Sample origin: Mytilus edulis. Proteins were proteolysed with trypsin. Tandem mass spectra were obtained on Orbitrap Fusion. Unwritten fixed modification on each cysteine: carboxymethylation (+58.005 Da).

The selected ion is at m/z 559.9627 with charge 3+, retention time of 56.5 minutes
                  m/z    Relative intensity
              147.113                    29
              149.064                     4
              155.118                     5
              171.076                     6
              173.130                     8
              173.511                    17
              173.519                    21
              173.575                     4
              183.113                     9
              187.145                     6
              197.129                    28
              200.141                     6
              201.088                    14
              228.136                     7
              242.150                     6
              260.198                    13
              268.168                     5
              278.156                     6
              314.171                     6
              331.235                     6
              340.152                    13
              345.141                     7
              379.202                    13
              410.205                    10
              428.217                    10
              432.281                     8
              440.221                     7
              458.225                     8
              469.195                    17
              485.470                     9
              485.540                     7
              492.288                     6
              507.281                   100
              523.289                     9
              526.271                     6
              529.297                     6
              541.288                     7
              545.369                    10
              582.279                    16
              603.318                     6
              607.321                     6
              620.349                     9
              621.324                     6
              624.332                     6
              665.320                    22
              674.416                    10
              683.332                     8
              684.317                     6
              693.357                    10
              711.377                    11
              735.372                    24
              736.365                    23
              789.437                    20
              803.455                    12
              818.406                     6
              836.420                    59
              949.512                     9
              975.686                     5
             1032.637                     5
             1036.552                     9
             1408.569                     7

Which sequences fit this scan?
QVAELTSITDQLTMK, probability 0.99

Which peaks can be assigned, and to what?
{"147.113": "y1", "200.141": "a2", "228.136": "b2", "278.156": "y2", "314.171": "internal AEL", "345.141": "internal TDQ", "379.202": "y3", "410.205": "b4-18", "428.217": "b4", "458.225": "internal ITDQ", "492.288": "y4", "523.289": "b5-18", "603.318": "y5-17", "620.349": "y5", "624.332": "b6-18", "711.377": "b7-18", "735.372": "y6", "818.406": "y7-18", "836.420": "y7", "949.512": "y8", "1036.552": "y9"}

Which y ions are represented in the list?
y1, y2, y3, y4, y5, y6, y7, y8 and y9.

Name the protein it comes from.
Paramyosin (MEDL_24660, A0A8S3RM96), residues 787 to 801.

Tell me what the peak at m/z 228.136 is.
The ion at m/z 228.136 is b2, corresponding to the first 2 residues (QV), charge 1+.

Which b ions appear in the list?
b2 and b4.